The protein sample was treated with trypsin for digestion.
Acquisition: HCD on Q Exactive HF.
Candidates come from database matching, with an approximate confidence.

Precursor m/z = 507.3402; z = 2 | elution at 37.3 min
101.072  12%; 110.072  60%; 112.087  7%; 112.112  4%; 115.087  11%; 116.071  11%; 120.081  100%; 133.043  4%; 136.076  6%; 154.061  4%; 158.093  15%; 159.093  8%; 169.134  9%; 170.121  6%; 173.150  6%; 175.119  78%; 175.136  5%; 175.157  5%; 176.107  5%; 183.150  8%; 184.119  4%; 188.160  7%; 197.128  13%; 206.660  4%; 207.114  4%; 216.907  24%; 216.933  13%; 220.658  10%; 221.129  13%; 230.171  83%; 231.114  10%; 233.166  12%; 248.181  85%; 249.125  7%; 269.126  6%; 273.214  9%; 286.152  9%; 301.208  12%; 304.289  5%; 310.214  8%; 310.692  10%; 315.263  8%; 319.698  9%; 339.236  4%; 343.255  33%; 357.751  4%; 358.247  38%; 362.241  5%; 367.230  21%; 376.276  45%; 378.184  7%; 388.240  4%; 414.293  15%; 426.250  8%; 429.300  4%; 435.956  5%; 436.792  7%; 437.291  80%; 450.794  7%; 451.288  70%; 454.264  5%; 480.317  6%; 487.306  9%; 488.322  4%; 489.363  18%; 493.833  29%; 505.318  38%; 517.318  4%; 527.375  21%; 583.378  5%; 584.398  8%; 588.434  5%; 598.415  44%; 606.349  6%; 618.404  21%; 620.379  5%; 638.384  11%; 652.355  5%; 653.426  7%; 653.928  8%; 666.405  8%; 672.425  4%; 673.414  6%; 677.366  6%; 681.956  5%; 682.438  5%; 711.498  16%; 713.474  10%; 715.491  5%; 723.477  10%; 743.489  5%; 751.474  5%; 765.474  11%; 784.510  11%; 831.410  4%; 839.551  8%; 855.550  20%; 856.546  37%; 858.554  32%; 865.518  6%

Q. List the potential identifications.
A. [TMT6plex]-ALLALQR
Probability correct: 0.98

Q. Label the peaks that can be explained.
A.
- 175.119: y1
- 713.474: y6
- 301.208: b1
- 414.293: b2
- 527.375: b3
- 598.415: b4
- 711.498: b5
- 839.551: b6
- 158.093: y1-17
- 286.152: y2-17
- 273.214: a1
- 101.072: imm(Q)
- 112.087: imm(R-17)
- 230.171: cleaved tag

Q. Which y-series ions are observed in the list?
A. y1 and y6.

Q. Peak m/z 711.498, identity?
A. That's b5 at m/z 711.498, in other words the first 5 residues (ALLAL), charge 1+.

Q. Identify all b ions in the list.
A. b1, b2, b3, b4, b5 and b6.